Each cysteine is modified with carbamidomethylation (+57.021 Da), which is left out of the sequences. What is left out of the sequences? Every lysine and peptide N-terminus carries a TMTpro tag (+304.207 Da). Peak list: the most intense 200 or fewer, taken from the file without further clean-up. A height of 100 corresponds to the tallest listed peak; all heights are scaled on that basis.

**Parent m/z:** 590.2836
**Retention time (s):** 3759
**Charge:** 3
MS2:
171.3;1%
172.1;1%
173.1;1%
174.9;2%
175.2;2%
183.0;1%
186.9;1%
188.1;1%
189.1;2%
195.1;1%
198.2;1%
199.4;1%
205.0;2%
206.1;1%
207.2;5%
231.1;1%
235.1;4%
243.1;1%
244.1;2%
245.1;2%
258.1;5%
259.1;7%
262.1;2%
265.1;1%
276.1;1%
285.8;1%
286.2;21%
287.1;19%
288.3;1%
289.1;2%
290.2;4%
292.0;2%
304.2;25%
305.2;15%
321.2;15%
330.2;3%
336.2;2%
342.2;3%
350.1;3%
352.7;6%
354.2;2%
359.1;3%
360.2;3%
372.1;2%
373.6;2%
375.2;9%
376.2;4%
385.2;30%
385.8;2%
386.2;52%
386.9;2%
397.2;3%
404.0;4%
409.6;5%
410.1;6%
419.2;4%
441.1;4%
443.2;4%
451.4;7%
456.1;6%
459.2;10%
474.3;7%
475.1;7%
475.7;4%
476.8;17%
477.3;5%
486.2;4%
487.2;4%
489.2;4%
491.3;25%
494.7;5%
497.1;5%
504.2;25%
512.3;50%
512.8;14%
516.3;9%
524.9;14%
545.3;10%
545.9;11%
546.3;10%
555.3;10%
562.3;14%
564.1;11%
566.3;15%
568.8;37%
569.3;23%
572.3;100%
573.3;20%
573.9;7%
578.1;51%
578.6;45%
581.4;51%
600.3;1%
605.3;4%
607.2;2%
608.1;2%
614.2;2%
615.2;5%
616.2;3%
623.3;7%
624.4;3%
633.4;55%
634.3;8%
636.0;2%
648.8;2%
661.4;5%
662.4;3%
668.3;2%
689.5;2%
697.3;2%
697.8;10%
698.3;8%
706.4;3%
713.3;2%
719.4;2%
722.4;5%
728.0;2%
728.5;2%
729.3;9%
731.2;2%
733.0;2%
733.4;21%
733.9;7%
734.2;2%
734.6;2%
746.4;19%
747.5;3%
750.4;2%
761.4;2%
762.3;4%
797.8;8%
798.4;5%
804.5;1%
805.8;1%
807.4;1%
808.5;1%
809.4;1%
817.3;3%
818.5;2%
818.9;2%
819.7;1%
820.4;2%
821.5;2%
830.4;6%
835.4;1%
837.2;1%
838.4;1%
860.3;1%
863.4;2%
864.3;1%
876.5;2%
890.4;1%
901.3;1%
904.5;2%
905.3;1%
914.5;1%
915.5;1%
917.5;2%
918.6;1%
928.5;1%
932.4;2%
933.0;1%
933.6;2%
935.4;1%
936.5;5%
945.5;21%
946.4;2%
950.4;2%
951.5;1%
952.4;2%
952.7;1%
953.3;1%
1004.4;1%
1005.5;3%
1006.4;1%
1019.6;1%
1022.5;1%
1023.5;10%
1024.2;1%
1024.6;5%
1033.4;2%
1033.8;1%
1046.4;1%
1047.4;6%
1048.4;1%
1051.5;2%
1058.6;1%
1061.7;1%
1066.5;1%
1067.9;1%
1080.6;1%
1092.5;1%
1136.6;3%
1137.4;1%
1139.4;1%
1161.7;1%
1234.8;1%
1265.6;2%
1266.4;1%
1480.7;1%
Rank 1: CGTVDDALEEAER
ID confidence: 99%
Modified residues: only the fixed ones
Formula: C65[13C]7H118N18[15N]2O29S
Matched intensity: 27%
Cleavages seen: 9 of 12
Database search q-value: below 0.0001
Protein's organism: Streptomyces formicae
Observed mass: 1767.829 Da
Annotated peaks:
| m/z | ion |
|---|---|
| 633.4 | y5 or b9++ |
| 512.3 | b7++ |
| 568.8 | b8++ |
| 504.2 | y4 |
| 304.2 | y2 |
| 733.4 | b11++ |
| 286.2 | y2-H2O |
| 746.4 | y6 |
| 476.8 | b6++ |
| 1023.5 | b7 |
| 697.8 | b10++ |
| 729.3 | y6-NH3 |
| 375.2 | y3 |
| 573.9 | y10++ |
| 623.3 | b3 |
| 1047.4 | y9 |
| 722.4 | b4 |
| 486.2 | y4-H2O |
| 605.3 | b3-H2O |
| 1136.6 | b8 |
| 747.5 | y6 isotope |
| 817.3 | y7 |
| 932.4 | y8 |
| 1048.4 | y9 isotope |
| 1137.4 | b8 isotope |

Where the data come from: The sample was prepared from Streptomyces formicae. Sample conditions: material: whole-cell biomass; medium: SFM agar; time: 5 days growth. Protease used: trypsin. Which instrument and fragmentation? Orbitrap Eclipse and CID. Expect fragment mass errors of up to 0.5 m/z.